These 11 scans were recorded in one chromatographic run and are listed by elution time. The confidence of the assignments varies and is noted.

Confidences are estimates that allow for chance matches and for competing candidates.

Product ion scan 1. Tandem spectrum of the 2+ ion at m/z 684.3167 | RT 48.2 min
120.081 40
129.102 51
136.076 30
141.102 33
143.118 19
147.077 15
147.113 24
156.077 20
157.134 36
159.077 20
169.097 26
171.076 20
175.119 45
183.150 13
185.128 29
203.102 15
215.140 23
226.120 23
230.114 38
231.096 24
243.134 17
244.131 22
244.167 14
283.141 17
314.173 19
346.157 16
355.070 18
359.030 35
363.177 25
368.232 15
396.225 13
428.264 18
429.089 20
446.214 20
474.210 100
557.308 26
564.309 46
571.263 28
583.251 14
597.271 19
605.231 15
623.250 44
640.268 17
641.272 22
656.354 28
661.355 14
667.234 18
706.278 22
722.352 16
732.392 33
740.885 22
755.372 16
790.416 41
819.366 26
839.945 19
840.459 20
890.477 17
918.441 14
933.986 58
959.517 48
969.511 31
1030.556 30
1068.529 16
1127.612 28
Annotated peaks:
- 120.081: immonium F
- 156.077: y1
- 159.077: b2
- 605.231: y6
- 706.278: y7
- 755.372: y8-CH4SO
- 819.366: y8
- 918.441: y9
Candidate peptides:
  GTGSFVITASM[+15.9949]SGH - 65%

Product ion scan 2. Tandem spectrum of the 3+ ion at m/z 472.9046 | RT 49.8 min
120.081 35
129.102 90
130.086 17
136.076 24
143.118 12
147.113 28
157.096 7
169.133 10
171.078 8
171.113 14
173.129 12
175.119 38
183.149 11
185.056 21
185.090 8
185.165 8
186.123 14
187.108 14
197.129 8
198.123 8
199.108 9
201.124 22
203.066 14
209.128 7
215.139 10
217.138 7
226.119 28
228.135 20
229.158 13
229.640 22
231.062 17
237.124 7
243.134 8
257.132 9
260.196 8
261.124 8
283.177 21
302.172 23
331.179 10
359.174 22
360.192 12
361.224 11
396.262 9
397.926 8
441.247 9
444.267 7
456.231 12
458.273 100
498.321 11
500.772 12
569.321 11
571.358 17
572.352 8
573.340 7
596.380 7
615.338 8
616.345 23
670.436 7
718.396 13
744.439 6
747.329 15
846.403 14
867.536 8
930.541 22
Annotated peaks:
- 120.081: immonium F
- 175.119: y1
- 456.231: y4
- 569.321: y5
Candidate peptides:
  EEGFSPTVLSGHR via the M+1 peak - 55%

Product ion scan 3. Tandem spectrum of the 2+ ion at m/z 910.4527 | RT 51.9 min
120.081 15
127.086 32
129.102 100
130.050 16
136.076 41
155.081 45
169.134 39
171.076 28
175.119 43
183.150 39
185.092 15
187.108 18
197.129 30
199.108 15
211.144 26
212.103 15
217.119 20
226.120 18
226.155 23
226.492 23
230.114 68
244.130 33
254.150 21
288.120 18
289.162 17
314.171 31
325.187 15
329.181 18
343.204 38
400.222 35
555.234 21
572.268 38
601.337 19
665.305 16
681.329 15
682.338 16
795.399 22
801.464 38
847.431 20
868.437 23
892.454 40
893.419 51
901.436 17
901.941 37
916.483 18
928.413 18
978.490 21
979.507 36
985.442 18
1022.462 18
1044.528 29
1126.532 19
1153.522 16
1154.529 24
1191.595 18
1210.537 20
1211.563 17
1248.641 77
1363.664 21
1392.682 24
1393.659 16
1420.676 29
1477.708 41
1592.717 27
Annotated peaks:
- 120.081: immonium F
- 175.119: y1
- 211.144: b2-NH3
- 289.162: y2
- 325.187: b3-H2O
- 343.204: b3
- 555.234: b5-NH3
- 572.268: b5
- 601.337: y5
- 682.338: y12++
- 801.464: y7
- 901.436: precursor-H2O++
- 901.941: precursor-NH3++
- 916.483: y8
- 1044.528: y9
- 1191.595: y10
- 1248.641: y11
- 1363.664: y12
- 1477.708: y13
- 1592.717: y14
Candidate peptides:
  KVDNN[+0.9840]GFQDSLALQNR - 99%

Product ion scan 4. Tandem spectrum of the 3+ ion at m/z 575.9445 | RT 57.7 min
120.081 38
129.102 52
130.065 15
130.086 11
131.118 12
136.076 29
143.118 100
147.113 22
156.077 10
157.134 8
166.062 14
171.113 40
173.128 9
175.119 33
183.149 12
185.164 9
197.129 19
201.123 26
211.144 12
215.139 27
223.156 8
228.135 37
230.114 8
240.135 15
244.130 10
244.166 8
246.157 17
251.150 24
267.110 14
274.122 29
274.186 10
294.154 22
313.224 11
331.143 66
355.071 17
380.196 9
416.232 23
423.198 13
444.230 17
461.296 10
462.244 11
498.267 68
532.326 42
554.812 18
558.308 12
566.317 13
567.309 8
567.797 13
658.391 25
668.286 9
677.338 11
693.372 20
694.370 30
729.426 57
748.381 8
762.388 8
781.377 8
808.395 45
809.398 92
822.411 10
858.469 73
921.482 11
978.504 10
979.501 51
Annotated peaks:
- 129.102: y1-H2O
- 130.086: y1-NH3
- 136.076: immonium Y
- 147.113: y1
- 215.139: a2
- 244.130: y2-H2O
- 668.286: y5
- 781.377: y6
Candidate peptides:
  ELDGNKWTIENYDK via the M+1 peak - 60%

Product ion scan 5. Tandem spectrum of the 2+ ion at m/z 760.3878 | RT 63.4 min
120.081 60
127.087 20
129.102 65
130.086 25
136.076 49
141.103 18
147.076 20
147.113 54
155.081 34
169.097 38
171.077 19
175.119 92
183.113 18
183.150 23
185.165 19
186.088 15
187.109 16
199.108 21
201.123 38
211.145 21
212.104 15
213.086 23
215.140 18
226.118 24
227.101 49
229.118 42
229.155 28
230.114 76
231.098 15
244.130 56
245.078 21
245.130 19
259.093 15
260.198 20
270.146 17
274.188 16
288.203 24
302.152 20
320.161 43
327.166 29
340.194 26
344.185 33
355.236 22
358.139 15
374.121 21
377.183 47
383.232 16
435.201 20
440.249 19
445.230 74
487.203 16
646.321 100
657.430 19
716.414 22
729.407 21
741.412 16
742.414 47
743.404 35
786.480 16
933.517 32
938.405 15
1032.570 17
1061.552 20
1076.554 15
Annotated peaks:
- 129.102: y1-H2O
- 130.086: y1-NH3
- 147.113: y1
- 201.123: a2
- 229.118: b2
- 260.198: y2
- 487.203: b4
- 657.430: y6
- 786.480: y7
- 933.517: y8
- 1032.570: y9
Candidate peptides:
  IDEEVM[+15.9949]EGNILLK via the M+1 peak - 85%

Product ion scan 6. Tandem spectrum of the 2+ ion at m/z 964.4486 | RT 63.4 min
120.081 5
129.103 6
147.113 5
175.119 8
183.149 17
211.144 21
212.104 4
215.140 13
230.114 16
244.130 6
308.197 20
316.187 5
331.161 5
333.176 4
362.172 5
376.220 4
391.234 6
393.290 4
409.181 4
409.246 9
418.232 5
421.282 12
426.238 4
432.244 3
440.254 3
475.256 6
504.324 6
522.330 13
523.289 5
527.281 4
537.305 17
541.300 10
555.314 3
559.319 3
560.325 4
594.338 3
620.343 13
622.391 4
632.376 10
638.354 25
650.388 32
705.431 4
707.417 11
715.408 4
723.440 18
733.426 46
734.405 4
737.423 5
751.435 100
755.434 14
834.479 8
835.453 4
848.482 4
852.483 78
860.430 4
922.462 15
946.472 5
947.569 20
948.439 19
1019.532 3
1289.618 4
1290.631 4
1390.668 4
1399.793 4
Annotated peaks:
- 129.103: y1-H2O
- 147.113: y1
- 244.130: a2
- 333.176: y3
- 409.181: b3
- 432.244: y4
- 1289.618: y12
- 1290.631: y12 iso1
- 1390.668: y13
Candidate peptides:
  [+43.0058]-DLHETLDNGDETLVGEK - 30%

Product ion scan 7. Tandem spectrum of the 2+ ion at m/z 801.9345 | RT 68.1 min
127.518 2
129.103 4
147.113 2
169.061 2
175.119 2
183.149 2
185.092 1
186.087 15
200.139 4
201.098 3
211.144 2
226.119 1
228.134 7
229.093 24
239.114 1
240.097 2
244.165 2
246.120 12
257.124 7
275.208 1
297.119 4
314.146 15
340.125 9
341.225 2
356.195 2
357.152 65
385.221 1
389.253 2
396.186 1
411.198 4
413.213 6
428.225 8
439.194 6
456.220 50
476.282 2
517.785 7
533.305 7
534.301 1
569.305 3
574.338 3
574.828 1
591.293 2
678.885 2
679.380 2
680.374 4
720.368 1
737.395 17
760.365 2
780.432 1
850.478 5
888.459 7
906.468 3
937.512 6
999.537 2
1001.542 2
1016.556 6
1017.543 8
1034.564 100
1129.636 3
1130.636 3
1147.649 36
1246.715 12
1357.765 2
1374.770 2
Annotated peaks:
- 129.103: y1-H2O
- 147.113: y1
- 183.149: LP-CO internal
- 185.092: PS internal
- 200.139: QV-CO internal
- 201.098: a2
- 211.144: LP internal
- 228.134: QV internal
- 229.093: b2
- 257.124: QQ internal
- 275.208: y2
- 340.125: b3-NH3
- 356.195: QQV internal
- 357.152: b3
- 389.253: y3
- 428.225: a4
- 439.194: b4-NH3
- 456.220: b4
- 476.282: y4
- 517.785: y10++
- 533.305: y5
- 569.305: b5
- 678.885: y13-H2O++
- 679.380: y13-NH3++
- 680.374: y6
- 720.368: y7-NH3
- 737.395: y7
- 850.478: y8
- 906.468: b9-NH3
- 937.512: y9
- 1016.556: y10-H2O
- 1017.543: y10-NH3
- 1034.564: y10
- 1129.636: y11-H2O
- 1130.636: y11-H2O iso1
- 1147.649: y11
- 1246.715: y12
- 1374.770: y13
Candidate peptides:
  [+43.0058]-GQQVLPSIGFGSNKK - 85%

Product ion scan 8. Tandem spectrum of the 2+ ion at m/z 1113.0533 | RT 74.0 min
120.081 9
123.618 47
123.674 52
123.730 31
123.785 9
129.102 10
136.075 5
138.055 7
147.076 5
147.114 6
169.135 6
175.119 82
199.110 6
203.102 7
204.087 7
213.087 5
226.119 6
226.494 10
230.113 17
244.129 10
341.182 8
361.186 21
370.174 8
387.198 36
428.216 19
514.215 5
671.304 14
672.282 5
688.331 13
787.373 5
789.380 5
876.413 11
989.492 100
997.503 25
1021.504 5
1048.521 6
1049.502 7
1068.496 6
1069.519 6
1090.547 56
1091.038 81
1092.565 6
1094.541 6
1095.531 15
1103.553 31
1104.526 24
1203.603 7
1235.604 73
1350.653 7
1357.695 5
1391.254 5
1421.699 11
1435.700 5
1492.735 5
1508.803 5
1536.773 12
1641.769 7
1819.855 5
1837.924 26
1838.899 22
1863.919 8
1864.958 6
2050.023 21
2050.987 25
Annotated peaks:
- 120.081: immonium F
- 136.075: immonium Y
- 175.119: y1
- 199.110: TP internal
- 203.102: a2
- 213.087: b2-H2O
- 361.186: y3
- 370.174: b3-NH3
- 387.198: b3
- 514.215: PTEAD internal
- 671.304: y6-NH3
- 688.331: y6
- 789.380: y7
- 876.413: y8
- 989.492: y9
- 997.503: y18++
- 1021.504: b9
- 1103.553: precursor-H2O++
- 1104.526: y10
- 1203.603: y11
- 1235.604: b11
- 1350.653: y12
- 1421.699: y13
- 1435.700: b13
- 1536.773: b14
- 1641.769: y15
- 1819.855: y17-H2O
- 1837.924: y17
- 1863.919: b17
Candidate peptides:
  TERPVGYAFVDLSTPTEADR via the M+1 peak - 99%

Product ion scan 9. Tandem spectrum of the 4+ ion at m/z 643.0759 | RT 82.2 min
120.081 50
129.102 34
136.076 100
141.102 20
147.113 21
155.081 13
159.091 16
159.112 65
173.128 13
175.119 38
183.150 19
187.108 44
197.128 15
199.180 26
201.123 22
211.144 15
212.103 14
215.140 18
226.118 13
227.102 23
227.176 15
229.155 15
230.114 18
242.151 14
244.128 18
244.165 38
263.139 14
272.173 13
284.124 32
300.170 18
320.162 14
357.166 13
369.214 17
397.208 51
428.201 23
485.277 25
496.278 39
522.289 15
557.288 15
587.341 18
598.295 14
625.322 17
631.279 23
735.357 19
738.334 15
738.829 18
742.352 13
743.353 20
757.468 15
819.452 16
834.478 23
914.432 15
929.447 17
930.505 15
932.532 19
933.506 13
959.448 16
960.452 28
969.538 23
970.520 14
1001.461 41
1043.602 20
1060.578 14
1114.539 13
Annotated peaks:
- 136.076: immonium Y
- 159.112: a2
- 175.119: y1
- 187.108: b2
- 743.353: PIHMTY internal
- 914.432: y8
- 959.448: y17-H2O++
- 1001.461: y9
- 1114.539: y10
Candidate peptides:
  SVVPIHMTYSPELISEDIHSGTR via the M+1 peak - 90%

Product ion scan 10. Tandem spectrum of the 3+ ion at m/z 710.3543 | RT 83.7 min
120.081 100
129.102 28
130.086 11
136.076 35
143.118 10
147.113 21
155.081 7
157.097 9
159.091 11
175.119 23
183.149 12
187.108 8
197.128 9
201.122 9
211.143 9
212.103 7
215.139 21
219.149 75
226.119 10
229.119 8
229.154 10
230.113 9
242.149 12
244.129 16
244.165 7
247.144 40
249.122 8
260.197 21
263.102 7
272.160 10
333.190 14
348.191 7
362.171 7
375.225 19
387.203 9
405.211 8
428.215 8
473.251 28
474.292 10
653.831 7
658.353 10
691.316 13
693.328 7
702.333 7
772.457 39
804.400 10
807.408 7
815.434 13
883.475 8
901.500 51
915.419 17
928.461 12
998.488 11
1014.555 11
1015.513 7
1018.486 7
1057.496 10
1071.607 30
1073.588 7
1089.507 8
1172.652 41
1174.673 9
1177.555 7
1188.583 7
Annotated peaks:
- 129.102: a1
- 136.076: immonium Y
- 157.097: b1
- 159.091: immonium W
- 175.119: y1
- 226.119: b2-H2O
- 244.129: b2
- 428.215: b7++
- 691.316: y5
- 693.328: y11-NH3++
- 804.400: y6
- 998.488: y8
- 1018.486: b8
Candidate peptides:
  [+43.0058]-LSTRPEQYLGHIDTWNR - 65%

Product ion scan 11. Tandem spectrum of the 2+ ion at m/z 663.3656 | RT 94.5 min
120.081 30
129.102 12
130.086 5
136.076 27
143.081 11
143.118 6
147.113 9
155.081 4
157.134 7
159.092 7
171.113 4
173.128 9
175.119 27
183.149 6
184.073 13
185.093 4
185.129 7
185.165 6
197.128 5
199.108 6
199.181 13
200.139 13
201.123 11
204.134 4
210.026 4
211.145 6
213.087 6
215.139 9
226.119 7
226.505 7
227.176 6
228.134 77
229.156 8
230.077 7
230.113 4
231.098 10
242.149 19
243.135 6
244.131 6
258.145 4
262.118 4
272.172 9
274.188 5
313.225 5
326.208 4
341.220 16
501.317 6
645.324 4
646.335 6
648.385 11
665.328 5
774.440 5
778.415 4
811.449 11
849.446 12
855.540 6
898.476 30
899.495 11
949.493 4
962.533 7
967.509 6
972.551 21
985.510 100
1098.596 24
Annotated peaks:
- 120.081: immonium F
- 136.076: immonium Y
- 173.128: IS-CO internal
- 175.119: y1
- 199.181: LI-CO internal
- 200.139: a2
- 201.123: IS internal
- 227.176: LI internal
- 228.134: b2
- 262.118: FN internal
- 274.188: y2
- 313.225: a3
- 341.220: b3
- 501.317: y4
- 648.385: y5
- 811.449: y6
- 898.476: y7
- 967.509: y8-H2O
- 985.510: y8
- 1098.596: y9
Candidate peptides:
  [+43.0058]-ALISSYFNIVR - 80%

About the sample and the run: The sample was taken from Sporothrix sp. EVs lyophilized, bead-lysed in 8 M urea, reduced (DTT), alkylated (iodoacetamide), trypsin-digested, stage-tip desalted; nanoLC C18 90-min gradient on Orbitrap Exploris 480, DDA with HCD. Digestion protease: trypsin. Run on Orbitrap Exploris 480, fragmented with HCD.